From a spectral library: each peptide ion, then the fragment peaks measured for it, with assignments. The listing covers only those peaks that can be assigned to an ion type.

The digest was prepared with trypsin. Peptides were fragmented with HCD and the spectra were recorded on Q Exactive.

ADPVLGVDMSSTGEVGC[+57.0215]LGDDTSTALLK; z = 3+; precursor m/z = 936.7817
(260.196, 358) y2
(272.124, 139) GVD internal
(284.124, 619) b3
(286.139, 119) GEV internal
(288.119, 71) TGE internal
(310.212, 339) PVL internal
(312.155, 220) DPV internal
(317.127, 213) VGC[+57.0215] internal
(334.106, 137) DMS internal
(343.161, 123) GEVG internal
(355.197, 359) a4
(367.234, 122) PVLG internal
(373.282, 254) y3
(383.192, 511) b4
(385.208, 134) LGVD internal
(444.318, 117) y4
(466.303, 160) PVLGV internal
(468.281, 130) a5
(496.277, 486) b5
(545.366, 154) y5
(553.296, 287) b6
(581.329, 166) PVLGVD internal
(632.397, 161) y6
(652.366, 475) b7
(733.445, 244) y7
(848.477, 208) y8
(963.500, 209) y9
(1020.519, 1000) y10
(1133.608, 257) y11
(1293.634, 107) y12
(1350.658, 256) y13
Confidence: confident